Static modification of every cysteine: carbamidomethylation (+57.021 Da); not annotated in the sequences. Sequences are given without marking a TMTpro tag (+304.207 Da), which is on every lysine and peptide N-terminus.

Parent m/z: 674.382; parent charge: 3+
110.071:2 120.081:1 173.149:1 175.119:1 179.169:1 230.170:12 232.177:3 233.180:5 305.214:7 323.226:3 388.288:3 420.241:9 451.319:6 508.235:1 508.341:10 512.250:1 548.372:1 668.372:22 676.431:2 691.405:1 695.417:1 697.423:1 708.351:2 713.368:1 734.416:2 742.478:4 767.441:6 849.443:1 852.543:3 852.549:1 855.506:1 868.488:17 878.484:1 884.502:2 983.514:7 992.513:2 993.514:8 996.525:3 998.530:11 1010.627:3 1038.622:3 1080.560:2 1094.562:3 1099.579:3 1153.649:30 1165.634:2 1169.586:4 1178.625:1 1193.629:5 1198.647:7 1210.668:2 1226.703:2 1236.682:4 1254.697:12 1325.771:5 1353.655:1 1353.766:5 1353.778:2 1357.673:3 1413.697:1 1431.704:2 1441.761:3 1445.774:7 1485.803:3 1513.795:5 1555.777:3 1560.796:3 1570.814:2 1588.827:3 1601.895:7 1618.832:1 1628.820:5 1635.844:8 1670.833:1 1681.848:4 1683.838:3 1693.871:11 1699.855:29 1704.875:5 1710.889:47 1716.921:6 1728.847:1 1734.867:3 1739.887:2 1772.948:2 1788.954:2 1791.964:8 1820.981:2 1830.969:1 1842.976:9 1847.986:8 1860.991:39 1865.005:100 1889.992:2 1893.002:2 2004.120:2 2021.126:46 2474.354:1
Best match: DKWDTVCGK (prob. 99%)
Modified residues: only the fixed ones; Elemental formula: C71[13C]21H148N16[15N]6O25S; Bond coverage: 8 of 8; Species: Rattus norvegicus; Precursor neutral mass: 2020.124 Da
Fragment annotation:
- 451.319: y1
- 508.341: y2
- 668.372: y3
- 767.441: y4
- 868.488: y5
- 983.514: y6
- 1169.586: y7
- 1601.895: y8
- 420.241: b1
- 852.543: b2
- 1038.622: b3
- 1153.649: b4
- 1254.697: b5
- 1353.766: b6
- 1513.795: b7
- 1570.814: b8
- 1236.682: b5-H2O
- 1010.627: a3
- 1226.703: a5
- 1325.771: a6
- 1485.803: a7
- 2021.126: prec
- 734.416: int. KWD
- 305.214: cleaved tag

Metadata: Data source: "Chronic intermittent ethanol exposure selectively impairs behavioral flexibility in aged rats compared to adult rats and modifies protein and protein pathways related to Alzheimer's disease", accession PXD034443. The sample analysed here came from Rattus norvegicus. Sample details: material: hippocampus; time: young adult (8 weeks old at start); tmt mix: ethanol gavage and water gavage rats; fraction: 8. Digestion was done with trypsin. Which instrument? Q Exactive HF.